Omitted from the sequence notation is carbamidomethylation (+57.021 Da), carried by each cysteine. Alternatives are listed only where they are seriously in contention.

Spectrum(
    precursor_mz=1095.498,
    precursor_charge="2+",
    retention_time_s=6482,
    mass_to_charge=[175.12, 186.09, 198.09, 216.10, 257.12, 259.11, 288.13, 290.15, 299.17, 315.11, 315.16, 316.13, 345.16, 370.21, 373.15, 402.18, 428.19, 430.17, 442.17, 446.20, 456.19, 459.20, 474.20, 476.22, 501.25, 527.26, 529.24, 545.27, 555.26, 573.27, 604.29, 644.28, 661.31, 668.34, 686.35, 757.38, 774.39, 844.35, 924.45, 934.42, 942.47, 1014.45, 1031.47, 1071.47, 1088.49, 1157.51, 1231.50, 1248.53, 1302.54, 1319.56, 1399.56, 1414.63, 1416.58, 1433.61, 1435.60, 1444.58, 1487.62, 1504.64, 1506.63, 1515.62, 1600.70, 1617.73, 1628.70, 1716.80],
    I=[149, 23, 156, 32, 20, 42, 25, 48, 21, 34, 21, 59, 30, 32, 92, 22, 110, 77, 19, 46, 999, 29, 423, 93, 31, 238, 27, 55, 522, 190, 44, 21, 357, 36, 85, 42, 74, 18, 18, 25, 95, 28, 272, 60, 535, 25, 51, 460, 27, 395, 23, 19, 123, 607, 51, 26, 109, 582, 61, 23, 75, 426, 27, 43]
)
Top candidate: (-17.03)-QFGGTVLANACGPCIGQWDR [0.99]
PTMs: cyclisation to pyroglutamate on the N-terminus; Formula: C94H140N28O29S2; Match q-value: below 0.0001
Peak labels: 175.12 -> y1, 290.15 -> y2, 476.22 -> y3, 604.29 -> y4, 661.31 -> y5, 774.39 -> y6, 934.42 -> y7, 1031.47 -> y8, 1088.49 -> y9, 1248.53 -> y10, 1319.56 -> y11, 1433.61 -> y12, 1504.64 -> y13, 1617.73 -> y14, 1716.80 -> y15, 259.11 -> b2, 316.13 -> b3, 373.15 -> b4, 474.20 -> b5, 573.27 -> b6, 686.35 -> b7, 757.38 -> b8, 942.47 -> b10, 459.20 -> y3-NH3, 644.28 -> y5-NH3, 1014.45 -> y8-NH3, 1071.47 -> y9-NH3, 1231.50 -> y10-NH3, 1302.54 -> y11-NH3, 1487.62 -> y13-NH3, 1600.70 -> y14-NH3, 456.19 -> b5-H2O, 555.26 -> b6-H2O, 668.34 -> b7-H2O, 924.45 -> b10-H2O, 288.13 -> a3, 345.16 -> a4, 446.20 -> a5, 545.27 -> a6, 186.09 -> internal AN, 198.09 -> internal GGT-H2O, 216.10 -> internal GGT, 257.12 -> internal ANA, 299.17 -> internal LAN, 315.11 -> internal CGP, 370.21 -> internal LANA, 428.19 -> internal GPCI, 430.17 -> internal QWD

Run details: Sample details: organism: Cuerna striata; material: spermatostyles (pooled from several males); extract: SDS-PAGE gel slice, in-gel tryptic digest; fraction: gel slice 2. Digestion of the proteins employed trypsin. Instrument | Orbitrap Fusion Lumos.